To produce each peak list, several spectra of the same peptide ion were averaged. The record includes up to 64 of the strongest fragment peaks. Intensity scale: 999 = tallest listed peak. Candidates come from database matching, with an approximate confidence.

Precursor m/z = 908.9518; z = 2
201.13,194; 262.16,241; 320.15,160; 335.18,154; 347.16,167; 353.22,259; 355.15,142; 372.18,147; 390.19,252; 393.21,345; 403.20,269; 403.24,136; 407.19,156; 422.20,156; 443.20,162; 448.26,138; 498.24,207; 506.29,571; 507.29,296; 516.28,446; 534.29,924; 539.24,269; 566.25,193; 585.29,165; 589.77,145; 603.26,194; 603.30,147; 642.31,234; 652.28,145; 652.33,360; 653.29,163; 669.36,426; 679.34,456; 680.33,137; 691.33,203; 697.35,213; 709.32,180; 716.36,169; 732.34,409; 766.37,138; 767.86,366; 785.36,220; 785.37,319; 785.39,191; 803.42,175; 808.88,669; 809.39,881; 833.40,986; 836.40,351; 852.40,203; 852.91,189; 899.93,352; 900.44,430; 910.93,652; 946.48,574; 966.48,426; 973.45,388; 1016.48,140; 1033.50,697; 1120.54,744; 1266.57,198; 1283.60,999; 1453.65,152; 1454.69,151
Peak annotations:
201.13 → b(2)
372.18 → y(3)-H2O
390.19 → y(3)
403.20 → b(4)-H2O
506.29 → a(5)
507.29 → a(5)+i
516.28 → b(5)-H2O
534.29 → b(5)
642.31 → y(11)²⁺
669.36 → a(6)
679.34 → b(6)-H2O
680.33 → b(6)-H2O+i
697.35 → b(6)
732.34 → y(6)
766.37 → b(7)-H2O
808.88 → y(14)²⁺
809.39 → y(14)²⁺+i
833.40 → y(7)
852.40 → y(15)²⁺
899.93 → precursor-H2O²⁺
900.44 → precursor-NH3²⁺
946.48 → y(8)
966.48 → b(9)-H2O
1016.48 → y(9)-NH3
1033.50 → y(9)
1120.54 → y(10)
1266.57 → y(11)-NH3
1283.60 → y(11)
Peptide call: ISYGIYSSITDNLENK
Est. probability: 99%
Competing matches: none
Molecular formula: C80H125N19O29; Intensity explained: 61%; Cleavages seen: 9 of 15

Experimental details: Species sampled: Zea mays. The spectra were recorded with CID fragmentation.